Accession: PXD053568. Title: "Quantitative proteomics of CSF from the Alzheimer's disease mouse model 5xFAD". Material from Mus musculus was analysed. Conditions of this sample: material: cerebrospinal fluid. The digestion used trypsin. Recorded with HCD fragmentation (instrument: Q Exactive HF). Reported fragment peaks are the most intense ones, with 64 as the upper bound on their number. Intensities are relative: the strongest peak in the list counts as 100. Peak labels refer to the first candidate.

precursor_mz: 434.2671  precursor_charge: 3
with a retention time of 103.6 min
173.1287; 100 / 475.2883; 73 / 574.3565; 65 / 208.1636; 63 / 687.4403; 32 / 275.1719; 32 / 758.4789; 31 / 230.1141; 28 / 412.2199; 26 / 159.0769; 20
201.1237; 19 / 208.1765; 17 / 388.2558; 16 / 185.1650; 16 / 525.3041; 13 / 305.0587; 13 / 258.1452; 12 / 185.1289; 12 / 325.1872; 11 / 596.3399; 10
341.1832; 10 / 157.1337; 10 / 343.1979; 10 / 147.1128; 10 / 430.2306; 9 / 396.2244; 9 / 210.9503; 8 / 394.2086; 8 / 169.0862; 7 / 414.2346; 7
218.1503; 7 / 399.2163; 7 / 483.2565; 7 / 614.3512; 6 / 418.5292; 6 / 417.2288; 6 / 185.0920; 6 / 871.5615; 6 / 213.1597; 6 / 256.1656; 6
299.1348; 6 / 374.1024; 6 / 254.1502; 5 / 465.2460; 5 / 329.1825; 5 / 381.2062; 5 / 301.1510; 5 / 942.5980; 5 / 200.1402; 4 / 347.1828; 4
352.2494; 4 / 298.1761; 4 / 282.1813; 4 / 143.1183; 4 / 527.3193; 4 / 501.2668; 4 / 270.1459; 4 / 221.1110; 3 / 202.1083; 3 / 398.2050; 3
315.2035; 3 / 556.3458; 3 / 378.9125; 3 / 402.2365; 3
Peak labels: y1 +K = 147.1128, y2 +A = 218.1503, y3 +G = 275.1719, y4 +L = 388.2558, y5 +S = 475.2883, y6 +V = 574.3565, y7 +L = 687.4403, y8 +A = 758.4789, y9 +L = 871.5615, y10 +A = 942.5980, b2 +SI = 201.1237, b5 +SAA = 430.2306, b7 +LA = 614.3512, y2-H2O = 200.1402, y3-NH3 = 258.1452, y6-H2O = 556.3458, b3-H2O = 270.1459, b4-H2O = 341.1832, b5-H2O = 412.2199, b6-H2O = 525.3041, b7-H2O = 596.3399, a2 = 173.1287, a5 = 402.2365, internal AL-CO = 157.1337, internal SA = 159.0769, internal AL = 185.1289, internal LV-CO = 185.1650, internal LV = 213.1597, internal SAA = 230.1141, internal AAL = 256.1656, internal SLGA = 329.1825, internal ISAA = 343.1979
Candidate: SISAALALVSLGAK
Est. probability: 50%
Runners-up: SISAALAIVSLGAK (50%)
Measured neutral mass: 1299.779 Da